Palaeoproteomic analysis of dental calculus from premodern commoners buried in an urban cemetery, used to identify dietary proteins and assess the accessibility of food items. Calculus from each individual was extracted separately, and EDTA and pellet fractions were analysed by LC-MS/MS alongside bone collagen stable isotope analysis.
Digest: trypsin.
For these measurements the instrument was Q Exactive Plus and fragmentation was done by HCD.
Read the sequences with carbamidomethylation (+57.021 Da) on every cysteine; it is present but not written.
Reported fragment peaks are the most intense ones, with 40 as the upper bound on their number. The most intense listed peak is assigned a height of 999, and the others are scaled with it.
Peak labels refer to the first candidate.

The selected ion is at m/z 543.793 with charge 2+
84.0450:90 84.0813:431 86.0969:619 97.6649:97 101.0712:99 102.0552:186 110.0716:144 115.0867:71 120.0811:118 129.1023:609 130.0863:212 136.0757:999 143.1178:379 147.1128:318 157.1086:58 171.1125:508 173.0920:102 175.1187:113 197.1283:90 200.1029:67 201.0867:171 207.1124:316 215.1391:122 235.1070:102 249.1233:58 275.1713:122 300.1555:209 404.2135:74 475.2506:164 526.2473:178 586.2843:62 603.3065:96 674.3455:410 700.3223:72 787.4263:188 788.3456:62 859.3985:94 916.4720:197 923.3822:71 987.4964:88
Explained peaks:
* 147.1128 = y1 +K
* 275.1713 = y3 +GA
* 404.2135 = y4 +E
* 475.2506 = y5 +A
* 603.3065 = y6 +Q
* 674.3455 = y7 +A
* 787.4263 = y8 +I
* 916.4720 = y9 +E
* 171.1125 = b2 +VA
* 300.1555 = b3 +E
* 129.1023 = y1-H2O
* 130.0863 = y1-NH3
* 586.2843 = y6-NH3
* 143.1178 = a2
* 173.0920 = internal AE-CO
* 200.1029 = internal AQ
* 201.0867 = internal AE
* 84.0450 = E-H2O immonium
* 84.0813 = K-NH3 immonium
* 86.0969 = L/I immonium
* 101.0712 = Q immonium
* 102.0552 = E immonium
Rank 1: VAEIAQAEGAK - 99%
Modifications: none
Chemical formula: C46H79N13O17
Monoisotopic mass: 1085.5717 Da
Matched intensity: 65%
Bonds covered: 8 of 10
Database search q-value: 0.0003
Precursor neutral mass: 1085.571 Da